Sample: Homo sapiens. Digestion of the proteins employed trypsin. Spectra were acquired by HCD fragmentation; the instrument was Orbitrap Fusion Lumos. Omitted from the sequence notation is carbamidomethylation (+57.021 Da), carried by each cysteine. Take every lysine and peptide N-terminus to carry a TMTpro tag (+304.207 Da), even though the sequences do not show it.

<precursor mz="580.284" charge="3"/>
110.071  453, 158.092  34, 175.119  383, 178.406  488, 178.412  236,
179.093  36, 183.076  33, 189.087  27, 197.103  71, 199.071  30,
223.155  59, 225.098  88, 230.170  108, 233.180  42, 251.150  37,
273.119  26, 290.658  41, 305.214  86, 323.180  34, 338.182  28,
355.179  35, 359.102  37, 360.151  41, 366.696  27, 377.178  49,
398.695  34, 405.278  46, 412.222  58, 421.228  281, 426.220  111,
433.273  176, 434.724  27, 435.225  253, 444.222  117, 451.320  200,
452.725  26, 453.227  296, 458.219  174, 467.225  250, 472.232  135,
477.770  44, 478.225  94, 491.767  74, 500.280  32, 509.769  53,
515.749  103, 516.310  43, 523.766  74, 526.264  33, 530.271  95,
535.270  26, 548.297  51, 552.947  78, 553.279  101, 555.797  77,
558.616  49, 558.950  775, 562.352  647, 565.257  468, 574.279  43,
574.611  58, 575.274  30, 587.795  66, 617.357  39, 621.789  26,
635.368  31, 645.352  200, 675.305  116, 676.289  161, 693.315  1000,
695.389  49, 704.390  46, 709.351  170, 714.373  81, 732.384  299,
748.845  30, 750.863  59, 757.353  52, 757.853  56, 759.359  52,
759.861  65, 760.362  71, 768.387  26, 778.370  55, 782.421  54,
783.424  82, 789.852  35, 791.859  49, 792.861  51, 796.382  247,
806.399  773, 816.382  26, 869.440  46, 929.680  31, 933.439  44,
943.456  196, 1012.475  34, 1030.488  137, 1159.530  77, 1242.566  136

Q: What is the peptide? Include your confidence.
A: QM(+15.99)ESHIQSTSDR
Match confidence: high

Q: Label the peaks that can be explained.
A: immonium H (110.071); y1-NH3 (158.092); y1 (175.119); internal ST (189.087); internal SH-CO (197.103); internal HI-CO (223.155); internal SH (225.098); internal HI (251.150); y2-NH3 (273.119); tag ion (305.214); internal SHI (338.182); y3-NH3 (360.151); y3 (377.178); a1 (405.278); b1 (433.273); b5-H2O++ (458.219); b5++ (467.225); y8++ (472.232); y4 (478.225); y9++ (515.749); b2-CH4SO (516.310); b6++ (523.766); prec-CH4SO+++ (558.950); y5 (565.257); prec-H2O+++ (574.279); prec-NH3+++ (574.611); b7++ (587.795); b3-CH4SO (645.352); y6-H2O (675.305); y6-NH3 (676.289); y6 (693.315); b3 (709.351); b4-CH4SO (732.384); a4 (768.387); b4-H2O (778.370); b4 (796.382); y7 (806.399); b5-CH4SO (869.440); b5 (933.439); y8 (943.456); y9-H2O (1012.475); y9 (1030.488); y10 (1159.530); y11-CH4SO (1242.566)

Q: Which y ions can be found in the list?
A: y1, y3, y4, y5, y6, y7, y8, y9 and y10.

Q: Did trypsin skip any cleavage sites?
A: Count: 0.

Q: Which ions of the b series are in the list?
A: b1, b3, b4, b5, b6 and b7.

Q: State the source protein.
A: Importin subunit beta-1 (KPNB1, Q14974), residues 563 to 574.